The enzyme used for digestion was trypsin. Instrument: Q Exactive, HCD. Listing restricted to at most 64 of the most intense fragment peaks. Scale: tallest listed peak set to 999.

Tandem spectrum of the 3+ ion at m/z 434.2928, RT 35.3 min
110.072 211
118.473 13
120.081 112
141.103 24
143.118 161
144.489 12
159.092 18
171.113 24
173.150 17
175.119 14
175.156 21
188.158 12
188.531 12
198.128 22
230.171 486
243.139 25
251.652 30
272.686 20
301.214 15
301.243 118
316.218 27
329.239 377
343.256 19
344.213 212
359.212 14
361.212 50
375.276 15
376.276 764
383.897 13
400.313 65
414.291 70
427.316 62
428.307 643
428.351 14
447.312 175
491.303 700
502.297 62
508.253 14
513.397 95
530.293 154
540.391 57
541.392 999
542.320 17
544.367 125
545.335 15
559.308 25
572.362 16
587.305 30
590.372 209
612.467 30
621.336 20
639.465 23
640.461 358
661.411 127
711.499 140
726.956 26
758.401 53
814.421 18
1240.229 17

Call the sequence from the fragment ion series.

Precursor neutral mass is 1299.857 Da (m/z 434.2928, charge state 3+).

Here is the y series, read from the C-terminus and starting from water plus a proton (19.018):
y1 376.276: +357.258 = K(+229.16)
y2 491.303: +115.027 = D
y3 590.372: +99.069 = V
y4 661.411: +71.039 = A
MH+ exceeds the last y ion by 639.45, corresponding to unidentified residues

The b ladder begins at 1.007 (a proton) and is read from the N-terminus:
b1 329.239: +328.232 = V with the terminal +229.16
b2 428.307: +99.068 = V
b3 541.392: +113.085 = L/I
b4 640.461: +99.069 = V
b5 711.499: +71.038 = A
From the final b ion to the whole peptide (MH+ minus water): 571.35 = unidentified residues

This spectrum was matched to [TMT6plex]-VVLVAVDK[TMT6plex], which has a computed mass of 1299.853 Da. Note that the steps do not separate L from I.

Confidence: high, 99%
Ion assignments: 143.12 [VA-CO internal]; 171.11 [VA internal]; 230.17 [whole tag]; 301.24 [a1]; 329.24 [b1]; 376.28 [y1]; 400.31 [a2]; 428.31 [b2]; 491.30 [y2]; 513.40 [a3]; 541.39 [b3]; 572.36 [y3-H2O]; 590.37 [y3]; 612.47 [a4]; 640.46 [b4]; 661.41 [y4]; 711.50 [b5]